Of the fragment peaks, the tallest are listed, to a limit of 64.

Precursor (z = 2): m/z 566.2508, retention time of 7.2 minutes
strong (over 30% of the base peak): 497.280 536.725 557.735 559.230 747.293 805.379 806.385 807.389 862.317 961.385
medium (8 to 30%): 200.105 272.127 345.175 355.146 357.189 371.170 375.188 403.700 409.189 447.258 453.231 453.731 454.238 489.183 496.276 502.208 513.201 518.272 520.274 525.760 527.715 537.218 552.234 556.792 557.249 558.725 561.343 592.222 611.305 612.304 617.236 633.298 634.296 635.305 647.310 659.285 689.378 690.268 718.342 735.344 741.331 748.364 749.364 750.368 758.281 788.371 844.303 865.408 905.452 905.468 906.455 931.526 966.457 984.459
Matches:
  GLVDGMGMQSH (confident)
Elemental formula: C45H74N14O16S2; Cleavages seen: 7 of 10; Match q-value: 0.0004; Protein: Beta-xylanase (Cthe_1838, A3DGI0); Protein positions: 430-440; Organism: Acetivibrio thermocellus; Termini: one end was not made by the enzyme
Peak assignments:
- 557.735: precursor-NH3++
- 862.317: y8
- 559.230: y5
- 747.293: y7
- 961.385: y9
- 557.249: precursor-H2O++
- 502.208: y4
- 690.268: y6
- 371.170: y3
- 844.303: y8-H2O

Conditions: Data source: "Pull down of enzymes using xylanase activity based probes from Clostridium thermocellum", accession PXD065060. The sample analysed here came from Acetivibrio thermocellus DSM 2360. The protein sample was treated with trypsin for digestion. The data come from timsTOF HT.